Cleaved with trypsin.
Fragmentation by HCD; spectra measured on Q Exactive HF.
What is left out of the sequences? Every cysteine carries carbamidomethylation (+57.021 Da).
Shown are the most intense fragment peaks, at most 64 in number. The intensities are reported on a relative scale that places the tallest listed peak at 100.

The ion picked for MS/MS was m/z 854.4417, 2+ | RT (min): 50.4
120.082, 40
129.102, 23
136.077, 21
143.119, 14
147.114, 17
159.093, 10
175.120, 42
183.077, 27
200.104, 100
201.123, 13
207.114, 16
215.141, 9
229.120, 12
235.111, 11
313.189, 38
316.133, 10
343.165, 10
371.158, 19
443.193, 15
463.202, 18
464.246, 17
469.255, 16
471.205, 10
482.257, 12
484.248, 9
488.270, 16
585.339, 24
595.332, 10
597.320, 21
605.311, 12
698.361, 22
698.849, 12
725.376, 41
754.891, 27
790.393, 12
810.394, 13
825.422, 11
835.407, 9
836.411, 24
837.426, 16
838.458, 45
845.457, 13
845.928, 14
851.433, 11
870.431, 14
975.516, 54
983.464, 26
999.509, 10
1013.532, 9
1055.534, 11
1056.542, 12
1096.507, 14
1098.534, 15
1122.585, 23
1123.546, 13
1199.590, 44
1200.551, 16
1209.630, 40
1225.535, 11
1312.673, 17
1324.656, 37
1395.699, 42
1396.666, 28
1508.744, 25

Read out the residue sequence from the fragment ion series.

In neutral form, the 2+ precursor at m/z 854.4417 has a mass of 1706.869 Da.

The y ladder begins at 19.018 (water plus a proton) and is read from the C-terminus:
y1 175.120: +156.102 = R
y3 469.255: +294.135 = tentatively F + F
y4 597.320: +128.065 = Q
y5 725.376: +128.056 = Q
y6 838.458: +113.082 = L/I
y7 975.516: +137.058 = H
y8 1122.585: +147.069 = F
y9 1209.630: +87.045 = S
y10 1324.656: +115.026 = D
y11 1395.699: +71.043 = A
Whole peptide (MH+) minus the last y ion: 312.18 = an unassigned stretch

b series | from N-terminus | start H+ (1.007):
b2 200.104: +199.097 = a gap that fits A + Q (order open)
b3 313.189: +113.085 = L/I
b ion 870.431: +557.242 = an unassigned stretch

These steps get as far as (199.097 Da)LADSFHLQQ(294.135 Da)R, leaving the gaps open. L stands for leucine or isoleucine, which have the same mass.

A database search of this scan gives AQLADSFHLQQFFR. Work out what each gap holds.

The gap of 199.097 is AQ, calculated 199.096.
The gap of 294.135 is FF, calculated 294.137.
The peptide's calculated mass is 1706.853 Da.

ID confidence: 0.99
Marked peaks: imm. F at 120.08, y1+ at 175.12, b2-NH3+ at 183.08, b2+ at 200.10, int SF-CO at 207.11, int SF at 235.11, b3+ at 313.19, y3+ at 469.26, y7++ at 488.27, y4+ at 597.32, y9++ at 605.31, y5+ at 725.38, y12++ at 754.89, y13-NH3++ at 810.39, y6+ at 838.46, parent-NH3++ at 845.93, b8+ at 870.43, y7+ at 975.52, y8+ at 1122.59, y9+ at 1209.63, y10+ at 1324.66, y11+ at 1395.70, y12+ at 1508.74